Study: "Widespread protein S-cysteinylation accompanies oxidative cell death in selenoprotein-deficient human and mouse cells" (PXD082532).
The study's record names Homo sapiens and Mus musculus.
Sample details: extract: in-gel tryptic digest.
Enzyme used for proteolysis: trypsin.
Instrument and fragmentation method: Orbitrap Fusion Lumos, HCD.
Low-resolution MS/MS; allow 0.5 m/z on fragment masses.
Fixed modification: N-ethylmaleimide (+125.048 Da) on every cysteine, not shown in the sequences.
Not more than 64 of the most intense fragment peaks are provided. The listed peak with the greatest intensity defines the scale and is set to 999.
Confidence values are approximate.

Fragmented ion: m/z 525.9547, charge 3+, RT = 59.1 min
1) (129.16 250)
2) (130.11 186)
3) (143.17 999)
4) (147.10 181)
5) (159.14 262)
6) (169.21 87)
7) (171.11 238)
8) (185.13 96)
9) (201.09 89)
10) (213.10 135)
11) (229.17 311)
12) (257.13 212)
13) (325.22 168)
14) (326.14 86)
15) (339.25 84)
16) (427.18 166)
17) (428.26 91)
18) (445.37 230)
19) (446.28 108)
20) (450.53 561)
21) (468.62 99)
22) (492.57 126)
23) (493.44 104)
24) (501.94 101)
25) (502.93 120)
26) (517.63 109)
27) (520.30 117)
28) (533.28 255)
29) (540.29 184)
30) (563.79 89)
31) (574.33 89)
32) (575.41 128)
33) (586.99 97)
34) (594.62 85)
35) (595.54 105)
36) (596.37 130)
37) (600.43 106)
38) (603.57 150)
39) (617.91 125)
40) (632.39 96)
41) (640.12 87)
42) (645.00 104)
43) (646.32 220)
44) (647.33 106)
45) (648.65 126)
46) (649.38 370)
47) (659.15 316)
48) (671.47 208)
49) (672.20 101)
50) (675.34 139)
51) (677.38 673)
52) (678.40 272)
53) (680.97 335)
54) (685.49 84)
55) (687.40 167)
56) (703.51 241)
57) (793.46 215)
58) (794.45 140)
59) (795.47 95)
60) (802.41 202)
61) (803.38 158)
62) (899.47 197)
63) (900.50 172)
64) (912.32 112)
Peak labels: 147.10 [y(1) +K], 574.33 [y(5)], 687.40 [y(6) +L], 802.41 [y(7) +D], 899.47 [y(8) +P], 450.53 [y(8)^2+], 575.41 [y(10)^2+ +LH], 427.18 [b(3) +(+42.01)-LRD], 540.29 [b(4) +L], 677.38 [b(5) +H], 339.25 [b(5)^2+], 501.94 [b(8)^2+ +PDL], 659.15 [b(11)^2+ +EGQ], 649.38 [a(5)], 445.37 [y(4) or b(7)^2+], 678.40 [b(5) iso1]
Sequence: (+42.01)-LRDLHPDLEGQLK
Estimated confidence: moderate
Other candidates: none found